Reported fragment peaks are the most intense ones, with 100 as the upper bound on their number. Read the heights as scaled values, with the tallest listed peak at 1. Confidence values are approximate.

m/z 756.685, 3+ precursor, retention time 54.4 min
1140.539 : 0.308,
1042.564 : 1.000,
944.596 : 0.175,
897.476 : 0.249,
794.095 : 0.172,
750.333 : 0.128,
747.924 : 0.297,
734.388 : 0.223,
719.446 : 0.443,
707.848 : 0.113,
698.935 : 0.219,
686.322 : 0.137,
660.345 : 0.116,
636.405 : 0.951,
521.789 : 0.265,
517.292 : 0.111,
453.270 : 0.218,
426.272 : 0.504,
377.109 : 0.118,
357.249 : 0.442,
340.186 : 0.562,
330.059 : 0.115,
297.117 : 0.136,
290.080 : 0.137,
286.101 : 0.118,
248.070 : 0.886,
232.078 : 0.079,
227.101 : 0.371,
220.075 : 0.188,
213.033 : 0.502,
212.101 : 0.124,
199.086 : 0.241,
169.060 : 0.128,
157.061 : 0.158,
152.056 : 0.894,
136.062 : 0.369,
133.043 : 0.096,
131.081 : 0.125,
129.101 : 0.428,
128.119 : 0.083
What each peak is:
* 357.249 = y3 +PLK
* 734.388 = y6 +PIS[Phospho]
* 1140.539 = y9 +PKT[Phospho]
* 248.070 = b2 +SC[Carbamidomethyl]
* 377.109 = b3 +E
* 129.101 = y1-H2O
* 426.272 = y4-H3PO4
* 636.405 = y6-H3PO4
* 1042.564 = y9-H3PO4
* 521.789 = y9-H3PO4^2
* 747.924 = y13-H3PO4^2
* 897.476 = y16-H3PO4^2
* 220.075 = a2
* 212.101 = NP internal
* 227.101 = PE internal
* 290.080 = C[Carbamidomethyl]E internal
* 340.186 = PEL internal
* 453.270 = PELL internal
* 133.043 = immonium C(cam)
Peptide call: SC[Carbamidomethyl]EGQNPELLPKT[Phospho]PIS[Phospho]PLK (prob. 90%)
Calculated monoisotopic mass: 2267.0310 Da
Matched intensity: 62%
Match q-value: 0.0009
Protein's organism: Homo sapiens
Order not fixed by the main ion series: S1-C2, G4-L10, P11-T13, P14-S16, P17-K19

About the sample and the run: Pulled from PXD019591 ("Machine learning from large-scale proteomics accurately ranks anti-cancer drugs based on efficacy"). The biological material was derived from Homo sapiens. Recorded for this sample: material: cancer cell line. Proteins were subjected to digestion with trypsin. Analysis was carried out on Q Exactive Plus.